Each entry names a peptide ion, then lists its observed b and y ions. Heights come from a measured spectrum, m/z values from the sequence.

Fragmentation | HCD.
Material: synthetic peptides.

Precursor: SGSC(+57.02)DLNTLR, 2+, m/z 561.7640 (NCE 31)
<peaks>
145.061 <24> (b2)
175.119 <22> (y1)
232.093 <12> (b3)
288.203 <11> (y2)
308.692 <1> (y5²⁺)
389.251 <21> (y3)
392.123 <2> (b4)
446.221 <24> (y7²⁺)
489.737 <13> (y8²⁺)
503.294 <58> (y4)
507.150 <7> (b5)
518.248 <1> (y9²⁺)
616.378 <57> (y5)
620.234 <2> (b6)
731.405 <100> (y6)
891.435 <53> (y7)
978.467 <21> (y8)
1035.489 <4> (y9)
</peaks>

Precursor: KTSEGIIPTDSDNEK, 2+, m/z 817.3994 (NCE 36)
<peaks>
147.113 <10> (y1)
230.150 <5> (b2)
276.155 <7> (y2)
390.198 <20> (y3)
446.225 <4> (b4)
503.246 <4> (b5)
505.225 <6> (y4)
592.257 <26> (y5)
616.330 <23> (b6)
707.284 <9> (y6)
729.414 <24> (b7)
808.332 <7> (y7)
905.385 <100> (y8)
1018.469 <20> (y9)
1131.553 <3> (y10)
1188.574 <7> (y11)
1244.600 <3> (b12)
1317.617 <2> (y12)
1404.649 <5> (y13)
1505.697 <2> (y14)
</peaks>

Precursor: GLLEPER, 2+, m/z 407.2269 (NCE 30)
<peaks>
171.113 <20> (b2)
175.119 <20> (y1)
284.197 <9> (b3)
304.162 <2> (y2)
401.214 <100> (y3)
413.239 <1> (b4)
530.257 <42> (y4)
643.341 <74> (y5)
</peaks>

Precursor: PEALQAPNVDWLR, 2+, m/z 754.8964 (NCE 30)
<peaks>
175.119 <10> (y1)
227.103 <55> (b2)
288.203 <3> (y2)
298.140 <100> (b3)
411.224 <28> (b4)
450.240 <2> (y7²⁺)
474.282 <22> (y3)
539.282 <18> (b5)
589.309 <7> (y4)
606.330 <1> (y10²⁺)
610.320 <21> (b6)
688.378 <2> (y5)
802.421 <4> (y6)
821.415 <1> (b8)
899.473 <95> (y7)
970.510 <61> (y8)
1035.510 <1> (b10)
1098.569 <39> (y9)
1211.653 <15> (y10)
1282.690 <20> (y11)
1411.733 <4> (y12)
</peaks>

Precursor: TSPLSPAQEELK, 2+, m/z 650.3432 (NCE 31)
<peaks>
147.113 <32> (y1)
189.087 <19> (b2)
260.197 <17> (y2)
286.140 <5> (b3)
359.193 <4> (y6²⁺)
399.224 <6> (b4)
407.719 <6> (y7²⁺)
451.235 <11> (y8²⁺)
486.256 <3> (b5)
518.282 <8> (y4)
556.303 <100> (y10²⁺)
599.819 <5> (y11²⁺)
646.341 <9> (y5)
717.378 <9> (y6)
814.430 <89> (y7)
901.463 <91> (y8)
1014.547 <16> (y9)
1111.599 <21> (y10)
</peaks>

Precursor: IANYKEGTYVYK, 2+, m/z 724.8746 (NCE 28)
<peaks>
147.113 <34> (y1)
185.128 <26> (b2)
299.171 <46> (b3)
310.176 <86> (y2)
409.245 <16> (y3)
462.235 <17> (b4)
494.261 <6> (y8²⁺)
520.756 <5> (b9²⁺)
570.290 <7> (b10²⁺)
572.308 <9> (y4)
575.793 <15> (y9²⁺)
590.330 <6> (b5)
632.814 <100> (y10²⁺)
651.822 <3> (b11²⁺)
668.333 <99> (y11²⁺)
673.356 <6> (y5)
719.372 <14> (b6)
730.377 <36> (y6)
776.394 <3> (b7)
859.420 <71> (y7)
877.441 <8> (b8)
987.515 <57> (y8)
1040.505 <24> (b9)
1139.573 <37> (b10)
1150.578 <30> (y9)
1264.621 <24> (y10)
1302.636 <14> (b11)
1335.658 <6> (y11)
</peaks>

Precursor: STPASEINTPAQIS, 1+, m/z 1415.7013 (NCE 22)
<peaks>
515.282 <58> (y5)
616.330 <27> (y6)
686.336 <7> (b7)
730.373 <27> (y7)
800.378 <5> (b8)
843.457 <11> (y8)
901.426 <100> (b9)
972.500 <4> (y9)
1069.516 <10> (b11)
1197.575 <35> (b12)
1227.622 <55> (y12)
1310.659 <60> (b13)
</peaks>

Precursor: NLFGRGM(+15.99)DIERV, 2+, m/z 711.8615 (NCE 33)
<peaks>
118.086 <3> (y1)
228.134 <33> (b2)
274.187 <28> (y2)
375.203 <14> (b3)
403.230 <4> (y3)
516.314 <100> (y4)
588.325 <18> (b5)
631.341 <16> (y5)
653.322 <18> (b11²⁺)
907.409 <39> (b8)
1020.493 <5> (b9)
1149.536 <12> (b10)
</peaks>

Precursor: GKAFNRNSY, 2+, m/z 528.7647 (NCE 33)
<peaks>
182.081 <5> (y1)
186.124 <44> (b2)
257.161 <13> (b3)
269.113 <4> (y2)
337.690 <1> (b6²⁺)
383.156 <1> (y3)
394.712 <2> (b7²⁺)
400.688 <1> (y6²⁺)
404.229 <2> (b4)
436.206 <1> (y7²⁺)
438.228 <4> (b8²⁺)
500.254 <10> (y8²⁺)
539.257 <5> (y4)
653.300 <20> (y5)
674.373 <2> (b6)
788.416 <2> (b7)
800.369 <46> (y6)
871.406 <100> (y7)
875.448 <1> (b8)
</peaks>

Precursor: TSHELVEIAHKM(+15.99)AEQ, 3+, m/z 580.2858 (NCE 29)
<peaks>
147.076 <100> (y1)
189.087 <12> (b2)
276.119 <4> (y2)
326.146 <28> (b3)
334.174 <3> (b6²⁺)
347.156 <3> (y3)
380.176 <23> (y6²⁺)
398.695 <7> (b7²⁺)
415.695 <14> (y7²⁺)
455.188 <28> (b4)
472.237 <14> (y8²⁺)
494.192 <2> (y4)
536.758 <4> (y9²⁺)
559.285 <86> (b10²⁺)
568.273 <37> (b5)
586.292 <13> (y10²⁺)
622.286 <17> (y5)
623.333 <10> (b11²⁺)
642.834 <20> (y11²⁺)
667.341 <27> (b6)
696.851 <9> (b12²⁺)
707.356 <40> (y12²⁺)
732.369 <12> (b13²⁺)
759.345 <27> (y6)
775.885 <27> (y13²⁺)
796.384 <50> (b7)
796.891 <48> (b14²⁺)
819.401 <4> (y14²⁺)
830.383 <18> (y7)
909.468 <16> (b8)
943.467 <5> (y8)
980.505 <10> (b9)
1072.509 <3> (y9)
1171.578 <2> (y10)
</peaks>

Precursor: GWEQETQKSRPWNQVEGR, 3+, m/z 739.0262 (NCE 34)
<peaks>
175.119 <17> (y1)
232.140 <49> (y2)
244.108 <100> (b2)
361.183 <6> (y3)
373.151 <14> (b3)
460.251 <6> (y4)
493.246 <5> (y8²⁺)
501.209 <3> (b4)
571.297 <10> (y9²⁺)
588.310 <6> (y5)
614.813 <34> (y10²⁺)
615.797 <5> (b10²⁺)
678.860 <37> (y11²⁺)
702.353 <7> (y6)
742.889 <27> (y12²⁺)
793.413 <88> (y13²⁺)
857.935 <74> (y14²⁺)
888.432 <3> (y7)
921.964 <74> (y15²⁺)
985.485 <35> (y8)
986.485 <99> (y16²⁺)
</peaks>

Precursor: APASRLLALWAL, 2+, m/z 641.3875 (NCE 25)
<peaks>
132.102 <18> (y1)
203.139 <25> (y2)
389.218 <24> (y3)
447.282 <15> (b9²⁺)
540.322 <72> (b10²⁺)
573.340 <5> (y5)
575.840 <56> (b11²⁺)
605.869 <9> (y11²⁺)
709.436 <24> (b7)
780.473 <23> (b8)
893.557 <100> (b9)
955.609 <8> (y8)
1079.636 <47> (b10)
1150.673 <24> (b11)
</peaks>

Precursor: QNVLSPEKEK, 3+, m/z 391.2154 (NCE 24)
<peaks>
147.113 <7> (y1)
243.109 <5> (b2)
276.155 <2> (y2)
315.676 <73> (y5²⁺)
342.177 <7> (b3)
359.193 <100> (y6²⁺)
404.250 <9> (y3)
415.735 <28> (y7²⁺)
455.261 <4> (b4)
465.269 <17> (y8²⁺)
513.267 <4> (b9²⁺)
522.290 <6> (y9²⁺)
533.293 <12> (y4)
542.293 <1> (b5)
630.346 <72> (y5)
717.378 <33> (y6)
830.462 <12> (y7)
</peaks>